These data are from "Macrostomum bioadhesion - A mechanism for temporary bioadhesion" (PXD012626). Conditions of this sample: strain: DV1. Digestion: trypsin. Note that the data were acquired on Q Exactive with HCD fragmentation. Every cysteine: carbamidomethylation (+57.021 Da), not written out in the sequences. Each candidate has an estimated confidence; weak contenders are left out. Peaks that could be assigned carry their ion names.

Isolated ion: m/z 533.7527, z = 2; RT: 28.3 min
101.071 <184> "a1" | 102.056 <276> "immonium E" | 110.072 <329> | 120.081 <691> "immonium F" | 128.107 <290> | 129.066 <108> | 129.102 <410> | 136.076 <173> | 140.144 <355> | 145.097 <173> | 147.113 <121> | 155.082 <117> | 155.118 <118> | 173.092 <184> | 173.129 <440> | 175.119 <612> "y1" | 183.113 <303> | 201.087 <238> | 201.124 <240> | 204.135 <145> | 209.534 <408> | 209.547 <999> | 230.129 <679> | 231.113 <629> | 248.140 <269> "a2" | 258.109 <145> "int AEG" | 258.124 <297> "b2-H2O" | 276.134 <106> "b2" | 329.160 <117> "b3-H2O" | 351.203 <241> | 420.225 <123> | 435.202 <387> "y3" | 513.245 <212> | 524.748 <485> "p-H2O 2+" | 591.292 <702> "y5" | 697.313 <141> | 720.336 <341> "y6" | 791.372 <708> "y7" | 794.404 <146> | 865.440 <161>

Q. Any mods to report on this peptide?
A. No, none to report.

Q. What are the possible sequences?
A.
#1 QFAEGVMER, 99%

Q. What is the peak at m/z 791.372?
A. m/z: 791.372 | Ion: y7 | Description: the last 7 residues (AEGVMER), charge 1+

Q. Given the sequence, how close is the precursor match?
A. Since the calculated m/z is 533.7529, the error works out to -0.5 ppm.

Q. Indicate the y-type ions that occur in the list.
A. y1, y3, y5, y6 and y7.

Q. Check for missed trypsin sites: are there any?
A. None were missed.